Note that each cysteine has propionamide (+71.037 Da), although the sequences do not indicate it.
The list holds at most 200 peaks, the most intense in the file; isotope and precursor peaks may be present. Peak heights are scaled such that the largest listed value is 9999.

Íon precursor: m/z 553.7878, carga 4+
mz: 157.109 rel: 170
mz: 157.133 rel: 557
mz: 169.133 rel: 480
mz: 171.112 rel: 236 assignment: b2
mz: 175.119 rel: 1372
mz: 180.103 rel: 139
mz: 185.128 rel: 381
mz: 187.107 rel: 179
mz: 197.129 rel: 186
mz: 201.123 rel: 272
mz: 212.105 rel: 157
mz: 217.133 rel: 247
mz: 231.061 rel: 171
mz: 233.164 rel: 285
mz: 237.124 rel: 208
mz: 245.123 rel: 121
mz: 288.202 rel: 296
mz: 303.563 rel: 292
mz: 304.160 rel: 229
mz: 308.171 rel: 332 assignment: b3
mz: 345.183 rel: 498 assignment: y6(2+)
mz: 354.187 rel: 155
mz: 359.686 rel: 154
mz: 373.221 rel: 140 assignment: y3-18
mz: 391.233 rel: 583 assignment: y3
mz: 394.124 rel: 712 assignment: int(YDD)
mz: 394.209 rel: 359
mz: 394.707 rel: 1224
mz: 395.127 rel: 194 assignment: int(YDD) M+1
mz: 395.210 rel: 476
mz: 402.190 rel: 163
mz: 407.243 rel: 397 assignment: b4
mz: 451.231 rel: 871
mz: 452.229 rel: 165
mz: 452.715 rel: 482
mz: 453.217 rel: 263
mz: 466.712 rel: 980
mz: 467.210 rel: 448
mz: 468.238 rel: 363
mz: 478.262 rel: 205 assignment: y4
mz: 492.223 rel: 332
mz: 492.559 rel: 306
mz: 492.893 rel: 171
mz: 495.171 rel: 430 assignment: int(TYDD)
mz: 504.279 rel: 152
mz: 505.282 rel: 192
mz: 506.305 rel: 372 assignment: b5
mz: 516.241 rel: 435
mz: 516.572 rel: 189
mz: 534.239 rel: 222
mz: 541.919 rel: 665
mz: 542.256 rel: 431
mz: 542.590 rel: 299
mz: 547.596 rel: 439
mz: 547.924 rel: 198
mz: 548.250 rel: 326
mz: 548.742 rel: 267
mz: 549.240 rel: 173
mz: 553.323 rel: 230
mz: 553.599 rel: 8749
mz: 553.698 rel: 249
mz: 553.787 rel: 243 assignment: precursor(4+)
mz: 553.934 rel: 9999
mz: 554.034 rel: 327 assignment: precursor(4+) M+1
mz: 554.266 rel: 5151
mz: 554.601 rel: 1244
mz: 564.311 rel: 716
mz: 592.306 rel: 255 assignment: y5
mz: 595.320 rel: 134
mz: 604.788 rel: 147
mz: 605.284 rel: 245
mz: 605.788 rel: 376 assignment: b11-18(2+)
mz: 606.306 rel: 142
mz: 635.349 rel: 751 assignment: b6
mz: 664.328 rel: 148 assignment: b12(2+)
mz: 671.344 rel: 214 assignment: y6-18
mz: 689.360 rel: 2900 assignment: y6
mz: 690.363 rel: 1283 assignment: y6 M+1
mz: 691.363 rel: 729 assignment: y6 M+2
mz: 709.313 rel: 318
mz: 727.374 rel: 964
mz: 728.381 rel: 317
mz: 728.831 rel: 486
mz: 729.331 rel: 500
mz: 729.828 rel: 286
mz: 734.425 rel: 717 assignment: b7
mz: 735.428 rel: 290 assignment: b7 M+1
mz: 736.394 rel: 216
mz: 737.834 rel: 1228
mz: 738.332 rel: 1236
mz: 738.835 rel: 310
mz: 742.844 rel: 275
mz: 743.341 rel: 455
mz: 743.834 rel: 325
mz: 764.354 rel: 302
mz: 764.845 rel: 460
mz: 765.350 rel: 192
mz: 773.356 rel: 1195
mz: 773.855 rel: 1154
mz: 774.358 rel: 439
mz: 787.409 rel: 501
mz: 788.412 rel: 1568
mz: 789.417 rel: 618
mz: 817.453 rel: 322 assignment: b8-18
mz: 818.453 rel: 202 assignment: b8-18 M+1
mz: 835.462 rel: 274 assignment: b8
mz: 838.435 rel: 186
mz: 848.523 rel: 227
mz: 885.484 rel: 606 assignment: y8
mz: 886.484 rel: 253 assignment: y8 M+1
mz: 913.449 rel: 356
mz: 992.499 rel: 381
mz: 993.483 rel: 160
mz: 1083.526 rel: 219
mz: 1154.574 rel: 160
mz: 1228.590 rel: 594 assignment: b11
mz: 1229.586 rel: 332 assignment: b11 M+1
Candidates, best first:
- GLHVVEVTYDDVPVPNSPFK (prob. 0.99)
Elemental formula: C102H154N24O31
Calculated monoisotopic mass: 2211.1212 Da
Bond coverage: 13 of 19
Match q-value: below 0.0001
From protein: Filamin B (FLNB, E1BKX7)
Position in protein: 1300-1319
Organism: Bos taurus
Order not shown by the fragments: G1-L2, Y9-D11, P13-V14, P18-K20

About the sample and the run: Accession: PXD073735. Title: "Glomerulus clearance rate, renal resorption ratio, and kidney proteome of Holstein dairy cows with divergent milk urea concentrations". The sample was obtained from Bos taurus. Conditions of this sample: strain: German Holstein; material: kidney cortex and medulla; medium: total mixed ration, 15% crude protein. Cleavage enzyme: trypsin. Recorded on Q Exactive HF.